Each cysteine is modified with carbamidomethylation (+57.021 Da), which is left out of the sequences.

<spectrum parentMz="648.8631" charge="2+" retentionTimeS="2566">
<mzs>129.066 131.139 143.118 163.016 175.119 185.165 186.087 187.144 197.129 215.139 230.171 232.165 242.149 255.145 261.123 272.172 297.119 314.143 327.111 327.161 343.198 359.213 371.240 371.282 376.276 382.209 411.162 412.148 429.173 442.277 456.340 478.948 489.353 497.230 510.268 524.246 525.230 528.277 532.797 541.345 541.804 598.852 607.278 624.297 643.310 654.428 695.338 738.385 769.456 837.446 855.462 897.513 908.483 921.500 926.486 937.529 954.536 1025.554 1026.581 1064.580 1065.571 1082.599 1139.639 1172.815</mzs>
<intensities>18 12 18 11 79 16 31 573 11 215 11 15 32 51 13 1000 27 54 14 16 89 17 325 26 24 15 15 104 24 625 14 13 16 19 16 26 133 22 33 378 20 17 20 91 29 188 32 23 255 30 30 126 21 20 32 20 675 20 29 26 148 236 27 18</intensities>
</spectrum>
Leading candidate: TLQGQN[Deamidated]LVAVPR - very likely, 90%
PTMs: deamidation on N6
Formula: C56H97N17O18
Monoisotopic mass: 1295.7197 Da
Precursor error: -6.2 ppm
Measured neutral mass: 1295.712 Da
Residues the ladder does not order: T1-L2
Fragment matches: 175.119 -> y1; 186.087 -> int(QG); 187.144 -> a2; 197.129 -> b2-H2O; 215.139 -> b2; 242.149 -> int(LQ); 255.145 -> y2-NH3; 272.172 -> y2; 314.143 -> int(QGQ); 343.198 -> b3; 371.240 -> y3; 382.209 -> b4-H2O; 429.173 -> int(QGQN[Deamidated]); 442.277 -> y4; 510.268 -> b5-H2O; 528.277 -> b5; 541.345 -> y5; 541.804 -> y10²⁺; 643.310 -> b6; 654.428 -> y6; 738.385 -> b7-H2O; 769.456 -> y7; 837.446 -> b8-H2O; 855.462 -> b8; 897.513 -> y8; 908.483 -> b9-H2O; 926.486 -> b9; 954.536 -> y9; 1025.554 -> b10; 1065.571 -> y10-NH3; 1082.599 -> y10

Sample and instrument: Sample from Homo sapiens. The fragmentation method was HCD.